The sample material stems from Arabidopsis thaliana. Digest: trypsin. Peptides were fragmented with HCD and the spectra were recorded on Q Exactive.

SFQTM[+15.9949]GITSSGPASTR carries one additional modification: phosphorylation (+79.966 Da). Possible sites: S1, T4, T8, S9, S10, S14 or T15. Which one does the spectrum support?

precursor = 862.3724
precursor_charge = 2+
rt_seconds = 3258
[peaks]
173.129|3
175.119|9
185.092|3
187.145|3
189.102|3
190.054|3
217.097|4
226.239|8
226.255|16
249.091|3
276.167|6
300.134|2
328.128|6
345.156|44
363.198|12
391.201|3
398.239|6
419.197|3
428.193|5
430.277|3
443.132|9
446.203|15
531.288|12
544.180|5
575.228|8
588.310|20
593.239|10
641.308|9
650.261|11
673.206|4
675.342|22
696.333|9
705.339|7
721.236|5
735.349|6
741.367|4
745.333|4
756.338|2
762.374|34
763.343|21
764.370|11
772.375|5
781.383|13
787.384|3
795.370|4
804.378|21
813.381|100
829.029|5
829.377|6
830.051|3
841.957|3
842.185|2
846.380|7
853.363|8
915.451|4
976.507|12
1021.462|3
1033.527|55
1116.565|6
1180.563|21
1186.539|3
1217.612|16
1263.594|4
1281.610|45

The site turns out to be S1: S[+79.9663]FQTM[+15.9949]GITSSGPASTR. Ion(s) b3 at 443.132, y13²⁺ at 641.308 and y13 at 1281.610: match for S1, no match for T4. A modification at S1 accounts for y11 at 1033.527, y12 at 1180.563 and y13 at 1281.610, whereas one at T8 does not. The fragment evidence, y8 at 762.374, y11 at 1033.527 and y13 at 1281.610, agrees with S1 but not with S9.

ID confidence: 99%
Ions assigned: 175.119 y1 | 217.097 b2-H3PO4 | 249.091 int(TM[+15.9949]) | 276.167 y2 | 345.156 b3-H3PO4 | 363.198 y3 | 419.197 int(TM[+15.9949]GI) | 443.132 b3 | 446.203 b4-H3PO4 | 531.288 y5 | 544.180 b4 | 588.310 y6 | 593.239 b5-H3PO4 | 641.308 y13²⁺ | 650.261 b6-H3PO4 | 673.206 b5-H2O | 675.342 y7 | 696.333 y14-H2O²⁺ | 705.339 y14²⁺ | 762.374 y8 | 763.343 b7-H3PO4 | 813.381 precursor-H3PO4²⁺ | 853.363 precursor-H2O²⁺ | 976.507 y10 | 1033.527 y11 | 1116.565 y12-CH4SO | 1180.563 y12 | 1217.612 y13-CH4SO | 1263.594 y13-H2O | 1281.610 y13